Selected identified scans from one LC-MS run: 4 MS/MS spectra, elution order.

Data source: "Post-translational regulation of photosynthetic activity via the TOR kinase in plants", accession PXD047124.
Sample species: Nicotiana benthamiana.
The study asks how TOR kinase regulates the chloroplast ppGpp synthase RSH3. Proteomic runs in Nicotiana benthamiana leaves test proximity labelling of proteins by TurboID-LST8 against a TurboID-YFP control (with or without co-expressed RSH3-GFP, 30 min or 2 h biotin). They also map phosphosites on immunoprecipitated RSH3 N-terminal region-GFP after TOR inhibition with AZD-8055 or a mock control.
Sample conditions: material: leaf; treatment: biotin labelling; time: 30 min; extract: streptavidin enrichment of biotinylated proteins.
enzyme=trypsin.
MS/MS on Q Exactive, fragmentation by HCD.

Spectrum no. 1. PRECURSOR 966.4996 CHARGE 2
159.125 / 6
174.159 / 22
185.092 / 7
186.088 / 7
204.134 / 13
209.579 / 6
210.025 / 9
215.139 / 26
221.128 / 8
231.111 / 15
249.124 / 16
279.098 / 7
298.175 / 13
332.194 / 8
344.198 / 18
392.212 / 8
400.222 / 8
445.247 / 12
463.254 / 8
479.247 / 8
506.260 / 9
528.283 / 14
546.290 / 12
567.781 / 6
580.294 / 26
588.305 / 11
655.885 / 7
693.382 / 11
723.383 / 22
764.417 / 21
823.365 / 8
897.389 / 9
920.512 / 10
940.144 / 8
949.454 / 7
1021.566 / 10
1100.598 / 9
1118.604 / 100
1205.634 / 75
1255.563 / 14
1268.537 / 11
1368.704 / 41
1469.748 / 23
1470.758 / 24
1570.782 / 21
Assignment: FTITTYSPTGVAITSSGTK, confident
PTMs: none; Precursor error: -2.1 ppm; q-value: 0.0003
Annotation:
159.125 / 6 (?)
174.159 / 22 (?)
185.092 / 7 (SP internal)
186.088 / 7 (?)
204.134 / 13 (?)
209.579 / 6 (?)
210.025 / 9 (?)
215.139 / 26 (TI internal)
221.128 / 8 (a2)
231.111 / 15 (b2-H2O)
249.124 / 16 (b2)
279.098 / 7 (?)
298.175 / 13 (?)
332.194 / 8 (?)
344.198 / 18 (b3-H2O)
392.212 / 8 (y4)
400.222 / 8 (?)
445.247 / 12 (b4-H2O)
463.254 / 8 (b4)
479.247 / 8 (y5)
506.260 / 9 (?)
528.283 / 14 (?)
546.290 / 12 (b5-H2O)
567.781 / 6 (?)
580.294 / 26 (y6)
588.305 / 11 (?)
655.885 / 7 (?)
693.382 / 11 (y7)
723.383 / 22 (?)
764.417 / 21 (y8)
823.365 / 8 (?)
897.389 / 9 (?)
920.512 / 10 (y10)
940.144 / 8 (?)
949.454 / 7 (?)
1021.566 / 10 (y11)
1100.598 / 9 (y12-H2O)
1118.604 / 100 (y12)
1205.634 / 75 (y13)
1255.563 / 14 (?)
1268.537 / 11 (?)
1368.704 / 41 (y14)
1469.748 / 23 (y15)
1470.758 / 24 (y15 13C)
1570.782 / 21 (y16)

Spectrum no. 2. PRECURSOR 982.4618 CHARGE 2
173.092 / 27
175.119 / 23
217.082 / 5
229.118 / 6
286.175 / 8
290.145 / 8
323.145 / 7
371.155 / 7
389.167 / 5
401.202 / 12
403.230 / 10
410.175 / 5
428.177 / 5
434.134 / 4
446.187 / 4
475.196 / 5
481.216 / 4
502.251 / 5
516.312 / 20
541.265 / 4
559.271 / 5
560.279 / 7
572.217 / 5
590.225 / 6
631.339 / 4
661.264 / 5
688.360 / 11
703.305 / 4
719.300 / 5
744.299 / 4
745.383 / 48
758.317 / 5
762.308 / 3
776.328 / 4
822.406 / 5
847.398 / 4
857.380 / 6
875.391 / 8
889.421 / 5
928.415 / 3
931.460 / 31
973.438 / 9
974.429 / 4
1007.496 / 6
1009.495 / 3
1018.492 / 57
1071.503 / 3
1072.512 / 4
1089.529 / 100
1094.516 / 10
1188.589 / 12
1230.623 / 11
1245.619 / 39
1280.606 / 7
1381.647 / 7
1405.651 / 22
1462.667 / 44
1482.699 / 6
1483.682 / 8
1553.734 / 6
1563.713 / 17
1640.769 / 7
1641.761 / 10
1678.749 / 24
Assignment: TAIDTGC(+57.02)GVASWGGDLLDR, confident
PTMs: carbamidomethylation on C7; Precursor error: -0.8 ppm; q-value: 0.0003
Annotation:
173.092 / 27 (b2)
175.119 / 23 (y1)
217.082 / 5 (DT internal)
229.118 / 6 (ID internal)
286.175 / 8 (b3)
290.145 / 8 (y2)
323.145 / 7 (?)
371.155 / 7 (?)
389.167 / 5 (?)
401.202 / 12 (b4)
403.230 / 10 (y3)
410.175 / 5 (?)
428.177 / 5 (?)
434.134 / 4 (DTGC(+57.02) internal)
446.187 / 4 (?)
475.196 / 5 (?)
481.216 / 4 (?)
502.251 / 5 (b5)
516.312 / 20 (y4)
541.265 / 4 (b6-H2O)
559.271 / 5 (b6)
560.279 / 7 (?)
572.217 / 5 (?)
590.225 / 6 (?)
631.339 / 4 (y5)
661.264 / 5 (?)
688.360 / 11 (y6)
703.305 / 4 (?)
719.300 / 5 (b7)
744.299 / 4 (?)
745.383 / 48 (y7)
758.317 / 5 (b8-H2O)
762.308 / 3 (?)
776.328 / 4 (b8)
822.406 / 5 (?)
847.398 / 4 (a9)
857.380 / 6 (b9-H2O)
875.391 / 8 (b9)
889.421 / 5 (?)
928.415 / 3 (b10-H2O)
931.460 / 31 (y8)
973.438 / 9 (?)
974.429 / 4 (?)
1007.496 / 6 (?)
1009.495 / 3 (?)
1018.492 / 57 (y9)
1071.503 / 3 (?)
1072.512 / 4 (y10-NH3)
1089.529 / 100 (y10)
1094.516 / 10 (?)
1188.589 / 12 (y11)
1230.623 / 11 (?)
1245.619 / 39 (y12)
1280.606 / 7 (?)
1381.647 / 7 (?)
1405.651 / 22 (y13)
1462.667 / 44 (y14)
1482.699 / 6 (?)
1483.682 / 8 (?)
1553.734 / 6 (?)
1563.713 / 17 (y15)
1640.769 / 7 (?)
1641.761 / 10 (?)
1678.749 / 24 (y16)

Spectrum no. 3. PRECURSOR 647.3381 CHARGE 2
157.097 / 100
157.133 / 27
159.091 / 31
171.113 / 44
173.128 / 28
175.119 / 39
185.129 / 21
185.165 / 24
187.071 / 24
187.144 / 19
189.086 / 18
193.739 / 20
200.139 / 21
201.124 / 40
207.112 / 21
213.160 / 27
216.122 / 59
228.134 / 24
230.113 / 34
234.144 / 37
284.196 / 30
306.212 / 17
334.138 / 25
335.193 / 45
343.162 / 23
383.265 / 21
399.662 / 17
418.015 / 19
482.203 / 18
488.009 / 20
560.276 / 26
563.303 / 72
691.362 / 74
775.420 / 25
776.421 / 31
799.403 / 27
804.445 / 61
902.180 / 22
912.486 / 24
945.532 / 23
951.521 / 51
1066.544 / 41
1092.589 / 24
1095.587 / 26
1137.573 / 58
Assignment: GVADFLQEVTSK, confident
PTMs: none; Precursor error: +0.3 ppm; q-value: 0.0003
Annotation:
157.097 / 100 (b2)
157.133 / 27 (?)
159.091 / 31 (?)
171.113 / 44 (VA internal)
173.128 / 28 (VT-CO internal)
175.119 / 39 (?)
185.129 / 21 (?)
185.165 / 24 (?)
187.071 / 24 (AD internal)
187.144 / 19 (?)
189.086 / 18 (TS internal)
193.739 / 20 (?)
200.139 / 21 (a3)
201.124 / 40 (VT internal)
207.112 / 21 (?)
213.160 / 27 (?)
216.122 / 59 (?)
228.134 / 24 (b3)
230.113 / 34 (?)
234.144 / 37 (y2)
284.196 / 30 (?)
306.212 / 17 (?)
334.138 / 25 (ADF internal)
335.193 / 45 (y3)
343.162 / 23 (b4)
383.265 / 21 (?)
399.662 / 17 (?)
418.015 / 19 (?)
482.203 / 18 (?)
488.009 / 20 (?)
560.276 / 26 (?)
563.303 / 72 (y5)
691.362 / 74 (y6)
775.420 / 25 (?)
776.421 / 31 (?)
799.403 / 27 (?)
804.445 / 61 (y7)
902.180 / 22 (?)
912.486 / 24 (?)
945.532 / 23 (?)
951.521 / 51 (y8)
1066.544 / 41 (y9)
1092.589 / 24 (?)
1095.587 / 26 (?)
1137.573 / 58 (y10)

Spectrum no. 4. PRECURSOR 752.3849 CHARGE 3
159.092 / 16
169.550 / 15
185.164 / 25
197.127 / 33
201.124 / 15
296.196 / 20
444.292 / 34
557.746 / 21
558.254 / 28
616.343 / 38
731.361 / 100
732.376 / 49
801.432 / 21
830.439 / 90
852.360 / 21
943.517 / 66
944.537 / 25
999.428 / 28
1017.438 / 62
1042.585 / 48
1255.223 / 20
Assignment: M(+15.99)PTFFETFPVVLVDGDGIVR, probable
PTMs: oxidation on M1; Precursor error: -0.7 ppm; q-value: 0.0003
Annotation:
159.092 / 16 (?)
169.550 / 15 (?)
185.164 / 25 (?)
197.127 / 33 (PV internal)
201.124 / 15 (?)
296.196 / 20 (PVV internal)
444.292 / 34 (y4)
557.746 / 21 (?)
558.254 / 28 (?)
616.343 / 38 (y6)
731.361 / 100 (y7)
732.376 / 49 (?)
801.432 / 21 (?)
830.439 / 90 (y8)
852.360 / 21 (b7-H2O)
943.517 / 66 (y9)
944.537 / 25 (?)
999.428 / 28 (b8-H2O)
1017.438 / 62 (b8)
1042.585 / 48 (y10)
1255.223 / 20 (?)